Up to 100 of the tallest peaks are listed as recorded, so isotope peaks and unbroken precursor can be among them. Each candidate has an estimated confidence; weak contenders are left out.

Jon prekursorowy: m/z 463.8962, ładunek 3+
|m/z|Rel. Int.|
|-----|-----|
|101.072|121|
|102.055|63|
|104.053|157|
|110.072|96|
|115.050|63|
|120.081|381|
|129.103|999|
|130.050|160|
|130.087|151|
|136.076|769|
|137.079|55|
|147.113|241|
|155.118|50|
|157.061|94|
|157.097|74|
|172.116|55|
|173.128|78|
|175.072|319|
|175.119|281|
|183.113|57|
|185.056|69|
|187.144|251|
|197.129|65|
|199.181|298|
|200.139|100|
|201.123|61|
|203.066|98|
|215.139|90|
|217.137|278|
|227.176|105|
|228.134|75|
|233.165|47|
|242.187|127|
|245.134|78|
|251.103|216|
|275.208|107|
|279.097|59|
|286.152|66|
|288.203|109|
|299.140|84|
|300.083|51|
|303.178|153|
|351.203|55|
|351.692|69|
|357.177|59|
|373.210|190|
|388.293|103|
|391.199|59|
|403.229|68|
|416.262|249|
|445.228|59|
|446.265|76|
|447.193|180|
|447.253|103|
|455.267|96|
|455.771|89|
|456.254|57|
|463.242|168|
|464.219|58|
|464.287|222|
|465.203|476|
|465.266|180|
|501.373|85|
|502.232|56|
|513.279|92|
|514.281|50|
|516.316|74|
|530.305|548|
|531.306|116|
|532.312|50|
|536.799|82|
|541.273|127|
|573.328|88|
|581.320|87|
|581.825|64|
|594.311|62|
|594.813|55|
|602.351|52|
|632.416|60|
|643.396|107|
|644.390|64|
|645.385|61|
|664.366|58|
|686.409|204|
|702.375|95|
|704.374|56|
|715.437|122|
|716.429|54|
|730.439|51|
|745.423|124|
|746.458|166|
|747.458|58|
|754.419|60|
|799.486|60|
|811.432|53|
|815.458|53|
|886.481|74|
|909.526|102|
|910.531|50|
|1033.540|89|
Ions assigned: 104.053 (immonium M), 129.103 (y1-H2O), 130.087 (y1-NH3), 136.076 (immonium Y), 137.079 (immonium Y 13C), 147.113 (y1), 175.072 (a2), 185.056 (b2-H2O), 203.066 (b2), 275.208 (y2), 300.083 (b3-H2O), 388.293 (y3), 455.267 (y7++), 455.771 (y7++ 13C), 501.373 (y4), 536.799 (y8++), 594.311 (y9++), 594.813 (y9++ 13C), 632.416 (y5), 746.458 (y6), 747.458 (y6 13C), 909.526 (y7), 910.531 (y7 13C)
Call: DSDYYNMLLKK
Reliability: confident
Formula: C62H96N14O20S | Calculated monoisotopic mass: 1388.6646 Da | Matched intensity: 31% | Precursor neutral mass: 1388.667 Da | Order taken from the database: D1-S2
Probable co-eluting peptide: LLKFDQLNIQR, 3+, precursor 463.27. Ions: 175.119 (y1), 227.176 (b2), 303.178 (y2), 416.262 (y3), 530.305 (y4), 745.423 (b6), 886.481 (y7), 1033.540 (y8)

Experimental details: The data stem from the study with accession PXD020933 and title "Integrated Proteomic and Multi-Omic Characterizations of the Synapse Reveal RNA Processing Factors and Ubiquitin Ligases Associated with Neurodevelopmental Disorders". Species listed for the study: Homo sapiens and Mus musculus. The study maps the composition of the excitatory synapse by proteomics of postsynaptic density (PSD) preparations from human iPSC-derived induced neurons and third-trimester fetal human cortex. It also maps the interactors of the neurodevelopmental disorder proteins CUL3 and DDX3X by immunoprecipitation from adult mouse cortex, with IgG as control. Recorded for this sample: strain: hiPSC-derived induced neurons; material: induced neurons; time: 3 weeks; extract: postsynaptic density fraction. Cleavage enzyme: trypsin. The peptide ions were fragmented by HCD; the mass spectrometer was Q Exactive.